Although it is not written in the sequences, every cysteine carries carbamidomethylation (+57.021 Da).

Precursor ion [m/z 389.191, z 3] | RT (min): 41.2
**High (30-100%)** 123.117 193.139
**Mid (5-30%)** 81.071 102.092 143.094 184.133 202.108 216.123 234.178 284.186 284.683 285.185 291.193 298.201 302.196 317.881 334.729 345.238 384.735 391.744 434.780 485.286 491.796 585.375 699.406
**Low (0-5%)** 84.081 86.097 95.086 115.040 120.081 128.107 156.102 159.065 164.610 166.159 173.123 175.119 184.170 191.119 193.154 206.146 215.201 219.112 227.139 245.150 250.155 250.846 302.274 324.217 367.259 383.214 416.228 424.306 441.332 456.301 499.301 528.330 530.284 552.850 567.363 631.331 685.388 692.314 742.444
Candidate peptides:
1) GCAFVTFAHR - 90%
Molecular formula: C52H76N16O13S
Calculated mass: 1164.5498 Da
Share of listed intensity explained: 2%
Bond coverage: 4 of 9
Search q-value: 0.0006
Protein match: RRM domain-containing protein (Esi_0144_0071, D7FKJ7)
Protein's organism: Ectocarpus siliculosus
Stretches of unproven order: G1-V5, A8-H9
Matched peaks: 120.081 = imm(F), 175.119 = y1, 383.214 = y3, 530.284 = y4, 631.331 = y5

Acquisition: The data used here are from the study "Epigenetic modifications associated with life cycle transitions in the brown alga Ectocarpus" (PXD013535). Source organism: Ectocarpus siliculosus. Recorded for this sample: strain: Ec32; material: histones from isolated nuclei; extract: acid-extracted histones, SDS-PAGE gel band, protease digest. Digestion: trypsin. Spectra from Q Exactive HF-X, fragmentation method HCD.